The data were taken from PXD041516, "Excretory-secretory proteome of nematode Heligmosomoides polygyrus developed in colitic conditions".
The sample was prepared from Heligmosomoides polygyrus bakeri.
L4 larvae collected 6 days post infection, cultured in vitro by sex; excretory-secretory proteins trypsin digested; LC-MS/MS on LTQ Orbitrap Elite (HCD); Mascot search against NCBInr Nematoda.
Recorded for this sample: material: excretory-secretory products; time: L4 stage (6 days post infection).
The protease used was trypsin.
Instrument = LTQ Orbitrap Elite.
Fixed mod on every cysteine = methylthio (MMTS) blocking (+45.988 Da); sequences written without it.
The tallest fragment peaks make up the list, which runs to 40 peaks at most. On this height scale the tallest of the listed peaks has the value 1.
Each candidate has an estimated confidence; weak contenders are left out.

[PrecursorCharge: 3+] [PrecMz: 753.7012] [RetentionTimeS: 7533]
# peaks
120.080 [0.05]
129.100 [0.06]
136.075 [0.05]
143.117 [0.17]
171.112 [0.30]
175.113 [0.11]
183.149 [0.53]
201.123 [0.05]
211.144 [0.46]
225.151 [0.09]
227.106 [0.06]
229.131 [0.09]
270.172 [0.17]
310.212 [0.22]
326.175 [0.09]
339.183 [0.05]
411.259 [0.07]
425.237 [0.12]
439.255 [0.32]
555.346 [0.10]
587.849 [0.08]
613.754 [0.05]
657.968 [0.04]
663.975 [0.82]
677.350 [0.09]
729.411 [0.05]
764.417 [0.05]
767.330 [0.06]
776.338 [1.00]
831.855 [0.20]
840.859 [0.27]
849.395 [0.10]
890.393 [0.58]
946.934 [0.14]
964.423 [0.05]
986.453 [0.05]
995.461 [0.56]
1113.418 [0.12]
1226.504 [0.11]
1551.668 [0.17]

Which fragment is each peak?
[(677.35, "y5"), (849.40, "y7"), (964.42, "y8"), (1113.42, "y9"), (1226.50, "y10"), (613.75, "y10 2+"), (1551.67, "y13"), (776.34, "y13 2+"), (840.86, "y14 2+"), (890.39, "y15 2+"), (946.93, "y16 2+"), (995.46, "y17 2+"), (663.98, "y17 3+"), (171.11, "b2"), (767.33, "y13-H2O 2+"), (831.86, "y14-H2O 2+"), (986.45, "y17-H2O 2+"), (143.12, "a2"), (183.15, "PI-CO internal"), (211.14, "PI internal"), (310.21, "LVP internal"), (439.26, "PIVE internal")]

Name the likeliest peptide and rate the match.
GLVPIVEPEVLCDGDHDLHR (very strong)